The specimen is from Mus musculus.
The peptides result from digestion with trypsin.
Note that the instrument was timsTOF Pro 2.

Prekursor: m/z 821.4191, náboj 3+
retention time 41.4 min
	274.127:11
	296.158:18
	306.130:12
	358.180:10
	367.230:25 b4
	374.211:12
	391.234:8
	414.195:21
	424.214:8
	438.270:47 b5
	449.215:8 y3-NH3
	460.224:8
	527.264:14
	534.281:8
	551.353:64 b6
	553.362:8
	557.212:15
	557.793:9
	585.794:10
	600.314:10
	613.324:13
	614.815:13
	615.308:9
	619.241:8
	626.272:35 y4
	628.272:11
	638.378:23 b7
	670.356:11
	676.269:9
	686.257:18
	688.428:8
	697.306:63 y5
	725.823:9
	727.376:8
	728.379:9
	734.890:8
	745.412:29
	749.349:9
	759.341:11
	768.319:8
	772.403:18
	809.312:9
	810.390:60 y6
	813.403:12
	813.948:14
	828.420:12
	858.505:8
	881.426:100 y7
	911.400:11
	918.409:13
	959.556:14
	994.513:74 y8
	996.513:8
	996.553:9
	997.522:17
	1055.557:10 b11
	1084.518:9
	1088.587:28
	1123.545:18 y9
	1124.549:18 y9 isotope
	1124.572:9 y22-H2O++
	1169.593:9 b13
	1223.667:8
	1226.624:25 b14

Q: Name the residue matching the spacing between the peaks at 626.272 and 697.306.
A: The difference is 71.034, which corresponds to alanine (A), residue mass 71.037.

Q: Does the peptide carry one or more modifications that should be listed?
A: Yes, namely carbamidomethylation on C10 and carbamidomethylation on C21.

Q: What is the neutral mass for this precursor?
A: (m/z − 1.00728) × 3 = 2461.235 Da.

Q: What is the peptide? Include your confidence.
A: PVVAAISGSC[+57.0215]LGGGLELAIAC[+57.0215]QYR (almost certain, 99%)

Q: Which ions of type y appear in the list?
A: y4, y5, y6, y7, y8 and y9.